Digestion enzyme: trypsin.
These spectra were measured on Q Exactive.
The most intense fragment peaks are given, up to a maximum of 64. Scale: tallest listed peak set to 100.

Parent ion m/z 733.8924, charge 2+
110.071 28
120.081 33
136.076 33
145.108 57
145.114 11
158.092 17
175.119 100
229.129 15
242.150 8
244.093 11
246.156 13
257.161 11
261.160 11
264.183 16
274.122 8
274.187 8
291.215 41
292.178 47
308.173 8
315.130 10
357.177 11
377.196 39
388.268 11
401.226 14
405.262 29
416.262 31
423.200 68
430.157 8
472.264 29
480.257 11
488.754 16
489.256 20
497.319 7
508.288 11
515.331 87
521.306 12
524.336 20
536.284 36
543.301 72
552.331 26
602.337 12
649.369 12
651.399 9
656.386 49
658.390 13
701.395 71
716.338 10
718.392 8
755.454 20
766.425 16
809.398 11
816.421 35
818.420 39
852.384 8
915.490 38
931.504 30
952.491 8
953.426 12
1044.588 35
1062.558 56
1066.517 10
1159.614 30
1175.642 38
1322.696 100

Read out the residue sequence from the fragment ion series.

Neutral precursor mass: 1465.770 Da, from m/z 733.8924 at charge 2+.

Series: y; read from: C-terminus; start: water plus a proton (19.018):
y1 175.119: +156.101 = R
y2 246.156: +71.037 = A
y4 416.262: +170.106 = a mass that would fit A + V, or G + L/I
y6 658.390: +242.128 = a mass that would fit E + L/I
y7 818.420: +160.030 = C(+57.02)
y8 931.504: +113.084 = L/I
y9 1044.588: +113.084 = L/I
y10 1159.614: +115.026 = D
Spacing between the final y ion and MH+: 307.16 = Y with the terminal +144.10

Reading from the N-terminal end, the b series starts at a proton (1.007):
b1 308.173: +307.166 = Y with the terminal +144.10
b2 423.200: +115.027 = D
b3 536.284: +113.084 = L/I
b4 649.369: +113.085 = L/I
b5 809.398: +160.029 = C(+57.02)

The steps fix [iTRAQ4plex]-YDLLC[Carbamidomethyl]{242.128}{170.106}AR, where a mass stands for residues that they leave open. L stands for leucine or isoleucine, which have the same mass.

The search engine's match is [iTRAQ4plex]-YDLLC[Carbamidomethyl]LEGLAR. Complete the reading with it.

242.128 = LE (calculated 242.127)
170.106 = GL (calculated 170.106)
The peptide's calculated mass is 1465.772 Da.

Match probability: 99%
Assignments: imm(Y) = 136.076 | whole tag = 145.108 | y1-NH3 = 158.092 | y1 = 175.119 | y2-NH3 = 229.129 | internal-GLA = 242.150 | y2 = 246.156 | b1 = 308.173 | y4 = 416.262 | b2 = 423.200 | a3 = 508.288 | b3 = 536.284 | b4 = 649.369 | y6 = 658.390 | b5 = 809.398 | y7 = 818.420 | y8 = 931.504 | y9 = 1044.588 | y10 = 1159.614